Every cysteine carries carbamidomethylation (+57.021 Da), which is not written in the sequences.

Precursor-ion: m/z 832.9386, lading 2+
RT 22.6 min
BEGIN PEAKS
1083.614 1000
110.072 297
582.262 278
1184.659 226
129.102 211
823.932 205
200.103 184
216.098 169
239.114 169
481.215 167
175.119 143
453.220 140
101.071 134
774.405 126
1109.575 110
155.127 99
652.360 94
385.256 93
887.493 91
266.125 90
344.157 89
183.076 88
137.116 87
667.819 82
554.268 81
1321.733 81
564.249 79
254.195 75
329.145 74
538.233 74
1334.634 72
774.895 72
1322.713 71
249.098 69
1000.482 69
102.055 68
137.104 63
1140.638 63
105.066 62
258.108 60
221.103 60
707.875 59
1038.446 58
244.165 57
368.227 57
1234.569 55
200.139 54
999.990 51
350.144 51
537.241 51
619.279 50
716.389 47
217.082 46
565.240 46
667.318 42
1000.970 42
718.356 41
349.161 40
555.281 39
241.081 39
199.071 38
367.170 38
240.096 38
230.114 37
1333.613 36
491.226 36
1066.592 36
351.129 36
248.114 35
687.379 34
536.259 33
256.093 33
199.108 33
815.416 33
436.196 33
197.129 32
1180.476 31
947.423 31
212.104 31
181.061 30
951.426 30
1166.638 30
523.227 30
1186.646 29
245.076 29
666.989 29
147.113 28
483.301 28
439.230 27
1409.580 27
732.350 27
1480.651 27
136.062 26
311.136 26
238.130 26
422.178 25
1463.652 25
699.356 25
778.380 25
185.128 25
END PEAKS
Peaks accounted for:
101.07 imm(Q)
110.07 imm(H)
175.12 y(1)
197.13 int(PV)
199.07 b(2)-NH3
199.11 int(TP)
216.10 b(2)
221.10 int(HT-H2O)
238.13 int(QH-CO)
239.11 int(HT)
266.13 int(QH)
344.16 b(3)
349.16 int(QHT-H2O)
367.17 int(QHT)
368.23 y(3)-NH3
385.26 y(3)
453.22 a(4)
481.22 b(4)
554.27 a(5)
564.25 b(5)-H2O
565.24 b(5)-NH3
582.26 b(5)
652.36 y(12)-H2O²⁺
687.38 y(6)
716.39 y(13)-H2O²⁺
774.41 y(7)
778.38 b(7)
823.93 prec-H2O²⁺
887.49 y(8)
1066.59 y(10)-NH3
1083.61 y(10)
1184.66 y(11)
Matches:
* SQQHTPVLSSSQPLR [confident, 99%]
Modifications: none
Calculated monoisotopic mass: 1663.8642 Da
Error: -0.9 ppm
Neutral mass: 1663.863 Da

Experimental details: Derived from Homo sapiens. Recorded for this sample: strain: HEK293T; material: nuclear extract pull-down; extract: mononucleosome pull-down, in-gel digest; bait: H2AK119ub1 mononucleosome and unmodified H2A mononucleosome mixed. The peptides result from digestion with trypsin. MS instrument: Q Exactive | fragmentation: HCD.